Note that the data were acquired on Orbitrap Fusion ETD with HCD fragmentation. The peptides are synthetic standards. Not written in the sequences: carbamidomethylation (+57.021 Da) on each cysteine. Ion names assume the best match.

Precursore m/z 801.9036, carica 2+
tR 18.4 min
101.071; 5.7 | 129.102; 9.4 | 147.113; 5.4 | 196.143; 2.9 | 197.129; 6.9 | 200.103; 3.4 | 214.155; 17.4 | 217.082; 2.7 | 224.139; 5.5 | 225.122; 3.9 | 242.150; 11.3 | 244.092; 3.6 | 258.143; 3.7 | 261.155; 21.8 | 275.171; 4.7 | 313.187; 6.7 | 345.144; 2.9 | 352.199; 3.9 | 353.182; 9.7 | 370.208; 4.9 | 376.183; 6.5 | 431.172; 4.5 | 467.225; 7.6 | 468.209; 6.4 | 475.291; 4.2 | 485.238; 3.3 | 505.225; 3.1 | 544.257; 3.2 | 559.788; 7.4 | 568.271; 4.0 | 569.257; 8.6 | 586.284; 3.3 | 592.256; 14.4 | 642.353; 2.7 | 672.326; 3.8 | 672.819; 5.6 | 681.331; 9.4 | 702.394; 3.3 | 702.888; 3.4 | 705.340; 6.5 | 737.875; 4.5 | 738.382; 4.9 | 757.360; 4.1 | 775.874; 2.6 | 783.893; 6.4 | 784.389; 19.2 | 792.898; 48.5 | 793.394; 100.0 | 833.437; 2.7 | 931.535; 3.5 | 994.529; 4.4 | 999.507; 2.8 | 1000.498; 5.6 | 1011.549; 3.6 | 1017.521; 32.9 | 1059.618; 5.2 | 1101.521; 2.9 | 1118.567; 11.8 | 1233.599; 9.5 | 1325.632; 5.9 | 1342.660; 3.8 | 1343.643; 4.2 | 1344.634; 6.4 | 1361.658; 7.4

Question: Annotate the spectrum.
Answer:
* 147.113 = y1 +K
* 261.155 = y2 +N
* 376.183 = y3 +D
* 505.225 = y4 +E
* 592.256 = y5 +S
* 705.340 = y6 +I
* 833.437 = y7 +K
* 1017.521 = y9 +PS
* 1118.567 = y10 +T
* 559.788 = y10++
* 1233.599 = y11 +D
* 1361.658 = y12 +Q
* 681.331 = y12++
* 737.875 = y13++ +L
* 242.150 = b2 +QL
* 370.208 = b3 +Q
* 485.238 = b4 +D
* 586.284 = b5 +T
* 1011.549 = b9
* 1342.660 = b12 +SED
* 129.102 = y1-H2O
* 999.507 = y9-H2O
* 1000.498 = y9-NH3
* 1343.643 = y12-H2O
* 1344.634 = y12-NH3
* 672.326 = y12-H2O++
* 672.819 = y12-NH3++
* 224.139 = b2-H2O
* 225.122 = b2-NH3
* 352.199 = b3-H2O
* 353.182 = b3-NH3
* 467.225 = b4-H2O
* 468.209 = b4-NH3
* 568.271 = b5-H2O
* 569.257 = b5-NH3
* 994.529 = b9-NH3
* 1325.632 = b12-NH3
* 101.071 = a1
* 214.155 = a2
* 792.898 = precursor-H2O++
* 793.394 = precursor-NH3++
* 217.082 = DT internal
* 244.092 = QD internal
* 313.187 = PSK internal
* 345.144 = QDT internal
* 642.353 = PSKISE internal
* 738.382 = y13++ isotope

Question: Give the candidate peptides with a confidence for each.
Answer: QLQDTPSKISEDNK
How sure: firm, 99%

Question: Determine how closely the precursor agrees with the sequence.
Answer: The calculated m/z equals 801.9021; accordingly, the error equals +1.9 ppm.

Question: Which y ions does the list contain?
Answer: y1, y2, y3, y4, y5, y6, y7, y9, y10, y11, y12 and y13.

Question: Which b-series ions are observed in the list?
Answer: b2, b3, b4, b5, b9 and b12.